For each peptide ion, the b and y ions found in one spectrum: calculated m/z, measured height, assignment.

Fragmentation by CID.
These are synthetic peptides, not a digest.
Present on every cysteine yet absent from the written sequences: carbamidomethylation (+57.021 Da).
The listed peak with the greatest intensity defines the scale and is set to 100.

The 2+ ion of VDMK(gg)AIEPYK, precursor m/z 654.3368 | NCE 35
```
215.1026 2 (b2)
310.1761 5 (y2)
346.1431 2 (b3)
360.7000 2 (y6++)
407.2289 79 (y3)
481.7689 8 (y7++)
536.2715 48 (y4)
547.2892 100 (y8++)
588.2810 28 (b4)
604.8026 14 (y9++)
649.3555 2 (y5)
659.3181 2 (b5)
720.3926 56 (y6)
772.4022 41 (b6)
901.4448 47 (b7)
962.5306 16 (y7)
998.4976 1 (b8)
1093.5710 5 (y8)
1161.5609 8 (b9)
1208.5980 2 (y9)
```

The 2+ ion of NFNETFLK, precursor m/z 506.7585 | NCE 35
```
147.1128 3 (y1)
260.1969 5 (y2)
262.1186 28 (b2)
376.1616 4 (b3)
407.2653 6 (y3)
449.7371 19 (y7++)
606.2518 2 (b5)
637.3555 14 (y5)
751.3985 100 (y6)
753.3203 5 (b6)
866.4043 5 (b7)
898.4669 3 (y7)
```

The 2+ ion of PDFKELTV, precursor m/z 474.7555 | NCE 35
```
213.0870 41 (b2)
219.1339 38 (y2)
244.6288 2 (b4++)
295.1814 3 (y5++)
309.1501 2 (b5++)
332.2180 6 (y3)
360.1554 24 (b3)
365.6921 8 (b6++)
368.7156 2 (y6++)
416.2160 98 (b7++)
426.2291 15 (y7++)
461.2606 11 (y4)
488.2504 7 (b4)
589.3555 20 (y5)
617.2930 10 (b5)
730.3770 51 (b6)
736.4240 100 (y6)
831.4247 45 (b7)
851.4509 45 (y7)
```

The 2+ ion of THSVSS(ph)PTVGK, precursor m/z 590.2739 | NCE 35
```
204.1343 15 (y2)
239.1139 67 (b2)
256.6268 1 (b5++)
303.2027 7 (y3)
326.1459 13 (b3)
334.6544 2 (y6++)
404.2504 1 (y4)
425.2143 9 (b4)
427.7046 2 (y8++)
439.1762 2 (b8++)
488.7104 1 (b9++)
501.3031 75 (y5)
512.2463 13 (b5)
517.2211 3 (b10++)
539.7501 27 (y10++)
668.3015 10 (y6)
679.2447 2 (b6)
755.3335 20 (y7)
854.4019 17 (y8)
877.3452 3 (b8)
941.4340 100 (y9)
976.4136 10 (b9)
1033.4351 6 (b10)
```

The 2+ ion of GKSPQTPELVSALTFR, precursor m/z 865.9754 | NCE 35
```
273.1557 2 (b3)
370.2085 2 (b4)
423.2350 4 (y3)
498.2671 3 (b5)
518.2953 2 (y9++)
536.3191 4 (y4)
566.8217 2 (y10++)
599.3148 6 (b6)
607.3562 3 (y5)
617.3455 3 (y11++)
654.8615 1 (b13++)
681.3748 2 (y12++)
694.3882 17 (y6)
729.9012 51 (y13++)
773.4172 28 (y14++)
778.9196 1 (b15++)
793.4567 10 (y7)
825.4101 5 (b8)
837.4647 19 (y15++)
906.5407 7 (y8)
938.4942 2 (b9)
1035.5834 3 (y9)
1037.5626 6 (b10)
1132.6361 100 (y10)
1195.6317 2 (b12)
1233.6837 29 (y11)
1308.7158 3 (b13)
1361.7423 3 (y12)
1458.7952 25 (y13)
1545.8271 7 (y14)
1556.8319 2 (b15)
```

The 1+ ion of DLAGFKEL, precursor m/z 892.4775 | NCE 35
```
357.1768 8 (b4)
389.2395 21 (y3)
504.2453 35 (b5)
536.3079 5 (y4)
593.3293 23 (y5)
632.3402 13 (b6)
664.3665 22 (y6)
761.3828 100 (b7)
777.4505 31 (y7)
```

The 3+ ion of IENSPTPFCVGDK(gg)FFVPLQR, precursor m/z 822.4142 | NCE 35
```
243.1339 9 (b2)
303.1775 1 (y2)
357.1768 7 (b3)
380.2292 1 (y6++)
416.2616 5 (y3)
444.2089 13 (b4)
453.7634 2 (y7++)
513.3143 100 (y4)
541.2617 2 (b5)
574.8324 17 (y8++)
612.3828 33 (y5)
632.3458 5 (y9++)
642.3093 13 (b6)
660.8566 21 (y10++)
710.3908 14 (y11++)
739.3621 6 (b7)
759.4512 61 (y6)
780.3616 25 (b13++)
790.4061 30 (y12++)
853.8958 6 (b14++)
863.9403 7 (y13++)
886.4305 9 (b8)
906.5196 23 (y7)
912.4667 67 (y14++)
927.4300 11 (b15++)
962.9905 21 (y15++)
976.9642 23 (b16++)
1011.5169 69 (y16++)
1025.4906 6 (b17++)
1046.4612 8 (b9)
1055.0330 40 (y17++)
1082.0326 4 (b18++)
1112.0544 97 (y18++)
1145.5295 10 (b10)
1148.6575 6 (y8)
1176.5757 8 (y19++)
1202.5510 3 (b11)
1263.6844 3 (y9)
1317.5780 5 (b12)
1320.7059 4 (y10)
1559.7158 1 (b13)
```

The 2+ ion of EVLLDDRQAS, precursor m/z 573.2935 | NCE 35
```
177.0870 2 (y2)
229.1183 12 (b2)
305.1456 1 (y3)
342.2024 19 (b3)
402.6960 7 (y7++)
455.2864 11 (b4)
459.2380 18 (y8++)
461.2467 9 (y4)
485.2536 15 (b8++)
508.7722 1 (y9++)
520.7722 100 (b9++)
685.3403 2 (b6)
691.3005 79 (y6)
804.3846 43 (y7)
841.4414 4 (b7)
917.4687 31 (y8)
969.5000 10 (b8)
1040.5371 2 (b9)
```